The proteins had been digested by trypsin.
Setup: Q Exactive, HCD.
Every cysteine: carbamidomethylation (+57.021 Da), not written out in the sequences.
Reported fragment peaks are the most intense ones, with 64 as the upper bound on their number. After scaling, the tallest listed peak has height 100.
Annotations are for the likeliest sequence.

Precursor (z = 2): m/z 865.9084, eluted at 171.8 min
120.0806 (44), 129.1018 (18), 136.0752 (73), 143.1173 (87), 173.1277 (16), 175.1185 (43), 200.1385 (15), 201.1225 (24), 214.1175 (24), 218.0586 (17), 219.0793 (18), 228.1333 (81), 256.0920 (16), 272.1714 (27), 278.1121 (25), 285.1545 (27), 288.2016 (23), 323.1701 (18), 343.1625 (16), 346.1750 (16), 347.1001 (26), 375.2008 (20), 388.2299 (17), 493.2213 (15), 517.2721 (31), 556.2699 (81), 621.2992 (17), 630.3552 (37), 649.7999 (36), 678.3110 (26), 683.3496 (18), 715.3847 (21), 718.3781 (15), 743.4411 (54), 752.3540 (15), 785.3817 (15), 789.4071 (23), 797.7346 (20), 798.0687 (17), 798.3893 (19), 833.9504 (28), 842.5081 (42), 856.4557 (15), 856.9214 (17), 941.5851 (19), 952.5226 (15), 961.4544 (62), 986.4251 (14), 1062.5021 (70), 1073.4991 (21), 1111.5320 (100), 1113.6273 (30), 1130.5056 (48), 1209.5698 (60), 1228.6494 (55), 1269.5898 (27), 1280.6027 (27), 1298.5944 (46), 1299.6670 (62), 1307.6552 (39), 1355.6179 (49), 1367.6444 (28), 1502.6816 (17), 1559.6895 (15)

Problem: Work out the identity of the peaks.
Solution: [(175.1185, "y1"), (789.4071, "y7"), (961.4544, "y9"), (1062.5021, "y10"), (1209.5698, "y11"), (1280.6027, "y12"), (1367.6444, "y13"), (201.1225, "b2"), (346.1750, "b3-H2O"), (752.3540, "b7-H2O"), (173.1277, "a2"), (120.0806, "imm(F)"), (136.0752, "imm(Y)")]

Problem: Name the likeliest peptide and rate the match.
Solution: VTYSAFTGDASVLEDR
Probability correct: 99%

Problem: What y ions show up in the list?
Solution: y1, y7, y9, y10, y11, y12 and y13.